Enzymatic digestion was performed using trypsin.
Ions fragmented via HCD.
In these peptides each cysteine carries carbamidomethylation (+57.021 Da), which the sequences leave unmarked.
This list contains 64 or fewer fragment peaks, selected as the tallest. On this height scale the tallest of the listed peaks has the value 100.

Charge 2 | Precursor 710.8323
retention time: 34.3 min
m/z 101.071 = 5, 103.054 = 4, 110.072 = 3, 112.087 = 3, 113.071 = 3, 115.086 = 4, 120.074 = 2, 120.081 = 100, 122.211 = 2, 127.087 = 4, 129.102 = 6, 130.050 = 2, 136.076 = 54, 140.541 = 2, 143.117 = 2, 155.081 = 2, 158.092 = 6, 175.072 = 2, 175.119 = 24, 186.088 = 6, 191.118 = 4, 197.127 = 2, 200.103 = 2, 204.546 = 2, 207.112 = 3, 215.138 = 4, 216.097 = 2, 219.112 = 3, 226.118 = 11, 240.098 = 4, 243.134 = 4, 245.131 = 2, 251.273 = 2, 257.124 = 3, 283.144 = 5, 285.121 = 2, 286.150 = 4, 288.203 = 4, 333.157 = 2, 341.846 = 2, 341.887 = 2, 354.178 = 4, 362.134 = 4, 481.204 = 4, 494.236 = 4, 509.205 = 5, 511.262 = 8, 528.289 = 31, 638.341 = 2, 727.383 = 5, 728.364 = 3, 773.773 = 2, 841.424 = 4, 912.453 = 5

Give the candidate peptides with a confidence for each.
[-17.0265]-QSYFANAQPQQR
How sure: high, 98%
Not ruled out: none in contention

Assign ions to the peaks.
101.071 [imm(Q)], 112.087 [imm(R-NH3)], 120.081 [imm(F)], 136.076 [imm(Y)], 158.092 [y1-NH3], 175.119 [y1], 186.088 [AN internal], 191.118 [FA-CO internal], 200.103 [AQ internal], 219.112 [FA internal], 226.118 [QP internal], 257.124 [QQ internal], 286.150 [y2-NH3], 333.157 [FAN internal], 354.178 [QPQ internal], 362.134 [b3], 481.204 [a4], 509.205 [b4], 511.262 [y4-NH3], 528.289 [y4], 727.383 [y6], 841.424 [y7], 912.453 [y8]

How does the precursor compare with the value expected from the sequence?
Against the calculated m/z of 710.8338, the error is -2.2 ppm.

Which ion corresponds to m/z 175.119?
m/z: 175.119 | Ion: y1 | Description: the last residue (R), charge 1+